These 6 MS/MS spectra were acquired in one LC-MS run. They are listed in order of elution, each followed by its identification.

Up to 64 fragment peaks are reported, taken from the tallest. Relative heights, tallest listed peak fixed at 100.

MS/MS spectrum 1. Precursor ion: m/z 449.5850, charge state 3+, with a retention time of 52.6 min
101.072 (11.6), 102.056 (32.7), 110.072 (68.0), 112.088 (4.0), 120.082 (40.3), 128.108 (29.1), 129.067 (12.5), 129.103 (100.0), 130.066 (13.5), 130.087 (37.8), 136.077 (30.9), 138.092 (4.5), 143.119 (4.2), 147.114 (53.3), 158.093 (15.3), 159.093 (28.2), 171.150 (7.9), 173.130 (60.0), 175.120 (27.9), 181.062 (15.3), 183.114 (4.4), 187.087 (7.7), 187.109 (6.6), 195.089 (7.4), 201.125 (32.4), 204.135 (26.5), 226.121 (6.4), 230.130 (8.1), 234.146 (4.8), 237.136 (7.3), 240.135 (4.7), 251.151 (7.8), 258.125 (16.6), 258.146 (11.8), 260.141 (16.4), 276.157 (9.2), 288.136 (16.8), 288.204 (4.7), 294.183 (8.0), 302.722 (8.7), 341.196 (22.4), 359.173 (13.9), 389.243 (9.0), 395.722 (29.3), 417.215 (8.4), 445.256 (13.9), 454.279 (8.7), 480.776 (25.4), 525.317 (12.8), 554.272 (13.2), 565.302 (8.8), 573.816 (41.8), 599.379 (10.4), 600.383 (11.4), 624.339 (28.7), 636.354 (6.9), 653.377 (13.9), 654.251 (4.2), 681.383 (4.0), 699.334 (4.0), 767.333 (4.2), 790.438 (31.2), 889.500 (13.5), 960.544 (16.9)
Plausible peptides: {"VTWAVHQALHGK": 0.99}
Annotated peaks: imm Q (101.072), imm H (110.072), y1-18 (129.103), y1-17 (130.087), y1 (147.114), imm W (159.093), a2 (173.130), b2-18 (183.114), y2-17 (187.109), int. HG (195.089), b2 (201.125), y2 (204.135), int. WA-28 (230.130), int. VH (237.136), int. LH (251.151), int. WA (258.125), int. TW-28 (260.141), int. TW (288.136), y3 (341.196), int. TWA (359.173), y7^2 (395.722), y8^2 (445.256), y4 (454.279), y9^2 (480.776), y5 (525.317), y10-17^2 (565.302), y10^2 (573.816), y11^2 (624.339), y6-17 (636.354), y6 (653.377), y7 (790.438), y8 (889.500), y9 (960.544)

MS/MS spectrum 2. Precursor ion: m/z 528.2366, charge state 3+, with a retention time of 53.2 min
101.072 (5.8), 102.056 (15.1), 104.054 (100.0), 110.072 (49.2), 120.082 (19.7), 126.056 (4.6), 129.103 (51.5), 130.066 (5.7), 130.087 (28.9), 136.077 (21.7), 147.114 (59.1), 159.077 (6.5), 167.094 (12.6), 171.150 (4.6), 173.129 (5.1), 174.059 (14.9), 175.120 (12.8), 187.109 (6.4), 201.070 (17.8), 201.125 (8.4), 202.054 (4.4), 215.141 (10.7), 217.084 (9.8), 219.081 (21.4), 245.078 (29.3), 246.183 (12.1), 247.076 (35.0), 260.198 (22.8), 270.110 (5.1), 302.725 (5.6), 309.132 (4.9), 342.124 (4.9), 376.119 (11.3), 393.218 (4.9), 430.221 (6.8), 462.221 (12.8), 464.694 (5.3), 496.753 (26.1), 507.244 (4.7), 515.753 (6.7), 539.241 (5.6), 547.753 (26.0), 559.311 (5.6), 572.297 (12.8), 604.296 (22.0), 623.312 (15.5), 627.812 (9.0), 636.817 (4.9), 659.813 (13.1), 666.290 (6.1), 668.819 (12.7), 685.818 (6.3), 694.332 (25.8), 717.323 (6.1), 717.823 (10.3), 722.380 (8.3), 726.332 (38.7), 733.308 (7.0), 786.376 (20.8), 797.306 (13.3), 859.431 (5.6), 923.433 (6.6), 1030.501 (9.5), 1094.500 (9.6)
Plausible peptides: {"MDEIGNHYTEM[+15.9949]VK": 0.99}
Annotated peaks: imm E (102.056), imm M (104.054), imm H (110.072), y1-18 (129.103), y1-17 (130.087), imm Y (136.077), y1 (147.114), int. DE-28 (217.084), a2 (219.081), int. DE (245.078), y2 (246.183), b2 (247.076), int. GNH (309.132), b3 (376.119), y3 (393.218), y7-64^2 (430.221), y7^2 (462.221), y9-64^2 (515.753), y9-17^2 (539.241), y9^2 (547.753), y5-64 (559.311), y10-64^2 (572.297), y10^2 (604.296), y5 (623.312), y11-64^2 (636.817), y11-18^2 (659.813), y11^2 (668.819), y12-64^2 (694.332), y12-18^2 (717.323), y12-17^2 (717.823), y6-64 (722.380), y12^2 (726.332), y6 (786.376), y7-64 (859.431), y7 (923.433), y9-64 (1030.501), y9 (1094.500)

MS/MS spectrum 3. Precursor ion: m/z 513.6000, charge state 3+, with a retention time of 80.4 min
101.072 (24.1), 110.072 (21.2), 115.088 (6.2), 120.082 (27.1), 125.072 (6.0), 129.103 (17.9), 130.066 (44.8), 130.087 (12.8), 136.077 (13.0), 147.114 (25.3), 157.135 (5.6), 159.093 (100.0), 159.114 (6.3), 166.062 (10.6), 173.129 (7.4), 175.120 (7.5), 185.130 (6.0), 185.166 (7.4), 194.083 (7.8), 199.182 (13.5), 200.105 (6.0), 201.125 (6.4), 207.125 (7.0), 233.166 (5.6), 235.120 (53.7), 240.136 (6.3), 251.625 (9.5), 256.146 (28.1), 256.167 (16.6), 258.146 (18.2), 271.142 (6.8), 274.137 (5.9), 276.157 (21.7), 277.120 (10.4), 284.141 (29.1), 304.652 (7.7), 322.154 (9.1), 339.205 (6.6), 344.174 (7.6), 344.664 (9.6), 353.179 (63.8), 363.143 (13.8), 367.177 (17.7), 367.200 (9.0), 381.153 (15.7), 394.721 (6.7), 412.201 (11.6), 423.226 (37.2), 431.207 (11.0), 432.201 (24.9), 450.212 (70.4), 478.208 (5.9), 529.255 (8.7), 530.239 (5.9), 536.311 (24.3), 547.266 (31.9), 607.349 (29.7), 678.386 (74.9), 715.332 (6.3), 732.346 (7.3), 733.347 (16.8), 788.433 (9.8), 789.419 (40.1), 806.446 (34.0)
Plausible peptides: {"PHSQPWQAALFEK": 0.99}
Annotated peaks: imm Q (101.072), imm H (110.072), imm F (120.082), y1-18 (129.103), y1-17 (130.087), y1 (147.114), int. AL-28 (157.135), imm W (159.093), int. AL (185.130), int. QA (200.105), a2 (207.125), b2 (235.120), int. PW-28 (256.146), int. AAL (256.167), y2-18 (258.146), int. QAA (271.142), b5^2 (274.137), y2 (276.157), int. FE (277.120), int. PW (284.141), b3 (322.154), b6^2 (367.177), y7-18^2 (394.721), int. QPW (412.201), y3 (423.226), b7^2 (431.207), b4-18 (432.201), b4 (450.212), b5-18 (529.255), b5-17 (530.239), y4 (536.311), b5 (547.266), y5 (607.349), y6 (678.386), b6-18 (715.332), b6 (733.347), y7-18 (788.433), y7-17 (789.419), y7 (806.446)

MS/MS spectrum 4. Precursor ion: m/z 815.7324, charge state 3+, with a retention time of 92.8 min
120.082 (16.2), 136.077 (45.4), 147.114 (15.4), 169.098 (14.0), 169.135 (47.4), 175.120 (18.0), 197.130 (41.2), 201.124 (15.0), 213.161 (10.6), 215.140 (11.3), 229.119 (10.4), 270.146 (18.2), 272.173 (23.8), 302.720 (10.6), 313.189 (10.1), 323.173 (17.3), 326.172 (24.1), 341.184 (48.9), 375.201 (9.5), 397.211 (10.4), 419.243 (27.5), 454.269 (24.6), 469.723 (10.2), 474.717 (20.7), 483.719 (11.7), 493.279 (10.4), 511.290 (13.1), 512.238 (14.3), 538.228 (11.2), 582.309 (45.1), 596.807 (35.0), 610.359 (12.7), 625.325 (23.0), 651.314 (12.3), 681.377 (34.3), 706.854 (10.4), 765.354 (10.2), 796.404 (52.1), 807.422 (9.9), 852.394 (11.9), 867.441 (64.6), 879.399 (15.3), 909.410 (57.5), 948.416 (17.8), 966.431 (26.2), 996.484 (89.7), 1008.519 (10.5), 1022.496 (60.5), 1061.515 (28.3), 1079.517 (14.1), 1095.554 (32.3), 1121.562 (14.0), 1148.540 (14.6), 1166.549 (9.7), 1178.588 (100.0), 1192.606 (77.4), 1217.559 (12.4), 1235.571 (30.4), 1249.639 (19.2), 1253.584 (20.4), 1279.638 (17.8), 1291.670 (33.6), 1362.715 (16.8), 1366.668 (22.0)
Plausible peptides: {"LDDGHLNNSLSSPVQ[+0.9840]ADVYFPR": 0.99}
Annotated peaks: imm F (120.082), imm Y (136.077), int. PV-28 (169.135), y1 (175.120), int. PV (197.130), a2 (201.124), b2 (229.119), y2 (272.173), int. PVQ[+0.9840] (326.172), int. PVQ[+0.9840]A (397.211), y3 (419.243), b9-18^2 (474.717), b9^2 (483.719), int. PVQ[+0.9840]AD (512.238), b5 (538.228), y4 (582.309), y10^2 (596.807), b6 (651.314), y5 (681.377), b7 (765.354), y6 (796.404), y7 (867.441), b8 (879.399), b9-18 (948.416), b9 (966.431), y8 (996.484), b10-18 (1061.515), b10 (1079.517), y9 (1095.554), b11-18 (1148.540), b11 (1166.549), y10 (1192.606), b12-18 (1235.571), b12 (1253.584), y11 (1279.638), y12 (1366.668)

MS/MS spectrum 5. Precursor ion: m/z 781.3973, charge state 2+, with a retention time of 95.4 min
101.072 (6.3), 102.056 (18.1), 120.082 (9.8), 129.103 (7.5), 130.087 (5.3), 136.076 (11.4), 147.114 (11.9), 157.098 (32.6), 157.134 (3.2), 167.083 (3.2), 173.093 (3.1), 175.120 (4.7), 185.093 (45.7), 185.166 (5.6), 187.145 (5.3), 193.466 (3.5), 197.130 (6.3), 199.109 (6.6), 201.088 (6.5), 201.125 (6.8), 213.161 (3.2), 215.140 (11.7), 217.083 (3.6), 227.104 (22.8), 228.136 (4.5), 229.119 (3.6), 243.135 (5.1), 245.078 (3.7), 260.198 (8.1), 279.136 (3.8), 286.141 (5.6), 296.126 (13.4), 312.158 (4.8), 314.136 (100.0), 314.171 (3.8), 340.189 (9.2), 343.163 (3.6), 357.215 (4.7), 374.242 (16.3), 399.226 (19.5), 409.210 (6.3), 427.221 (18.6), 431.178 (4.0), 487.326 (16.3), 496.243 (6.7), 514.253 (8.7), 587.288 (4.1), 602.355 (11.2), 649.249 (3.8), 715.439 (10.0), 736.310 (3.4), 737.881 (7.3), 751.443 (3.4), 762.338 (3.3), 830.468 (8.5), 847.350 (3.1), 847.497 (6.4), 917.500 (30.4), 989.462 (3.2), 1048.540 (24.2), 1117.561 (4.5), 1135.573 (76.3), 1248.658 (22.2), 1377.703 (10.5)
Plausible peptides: {"SPQ[+0.9840]ISMSDIDLNLK": 0.99}
Annotated peaks: y1-18 (129.103), y1-17 (130.087), y1 (147.114), a2 (157.098), b2-18 (167.083), b2 (185.093), int. PQ[+0.9840]-28 (199.109), int. IS (201.125), int. Q[+0.9840]I-28 (215.140), int. PQ[+0.9840] (227.104), int. LN (228.136), int. DI (229.119), int. Q[+0.9840]I (243.135), y2 (260.198), a3 (286.141), b3-18 (296.126), b3 (314.136), int. PQ[+0.9840]I (340.189), int. DLN (343.163), y3-17 (357.215), y3 (374.242), a4 (399.226), b4-18 (409.210), b4 (427.221), int. SDID (431.178), y4 (487.326), b5-18 (496.243), b5 (514.253), y5 (602.355), y6 (715.439), y13^2 (737.881), y7 (830.468), b8 (847.350), y8 (917.500), y9 (1048.540), y10-18 (1117.561), y10 (1135.573), y11 (1248.658), y12 (1377.703)

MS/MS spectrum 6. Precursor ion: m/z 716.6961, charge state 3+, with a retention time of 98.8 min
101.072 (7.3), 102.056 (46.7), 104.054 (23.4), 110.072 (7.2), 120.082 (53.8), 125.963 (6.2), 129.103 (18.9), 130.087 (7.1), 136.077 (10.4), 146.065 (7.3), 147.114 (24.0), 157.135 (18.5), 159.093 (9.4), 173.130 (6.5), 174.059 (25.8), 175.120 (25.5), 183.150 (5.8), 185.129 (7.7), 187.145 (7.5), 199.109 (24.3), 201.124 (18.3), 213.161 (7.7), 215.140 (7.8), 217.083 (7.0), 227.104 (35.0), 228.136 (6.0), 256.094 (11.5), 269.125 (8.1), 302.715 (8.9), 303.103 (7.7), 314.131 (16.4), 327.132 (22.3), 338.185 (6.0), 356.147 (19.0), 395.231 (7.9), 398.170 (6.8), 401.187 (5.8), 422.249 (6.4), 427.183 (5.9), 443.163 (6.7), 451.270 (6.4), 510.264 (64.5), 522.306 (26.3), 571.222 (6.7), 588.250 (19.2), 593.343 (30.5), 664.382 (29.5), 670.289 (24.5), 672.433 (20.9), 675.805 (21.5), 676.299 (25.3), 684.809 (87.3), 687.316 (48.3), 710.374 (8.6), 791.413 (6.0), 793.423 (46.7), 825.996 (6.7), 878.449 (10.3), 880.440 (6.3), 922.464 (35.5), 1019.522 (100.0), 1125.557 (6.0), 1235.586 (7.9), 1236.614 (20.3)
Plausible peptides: {"[+43.0058]-MERQVLLSEPEEAAALYR": 0.90}
Annotated peaks: imm Q (101.072), imm E (102.056), imm M (104.054), imm Y (136.077), int. AL-28 (157.135), int. LS-28 (173.130), y1 (175.120), int. AL (185.129), int. EP-28 (199.109), int. LS (201.124), int. VL (213.161), int. SE (217.083), int. EP (227.104), int. QV (228.136), y2 (338.185), int. EPE (356.147), int. PEEA (427.183), y3 (451.270), y9^2 (510.264), y4 (522.306), y5 (593.343), y6 (664.382), y7 (793.423), y8 (922.464), y9 (1019.522), y11 (1235.586)

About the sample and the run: The sample under study is from Homo sapiens. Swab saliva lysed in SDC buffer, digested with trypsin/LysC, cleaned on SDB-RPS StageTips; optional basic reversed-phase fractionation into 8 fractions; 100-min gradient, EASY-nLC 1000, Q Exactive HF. Recorded for this sample: material: saliva; clinical group: healthy; fraction: 5. Digested with trypsin. MS/MS fragmentation: HCD.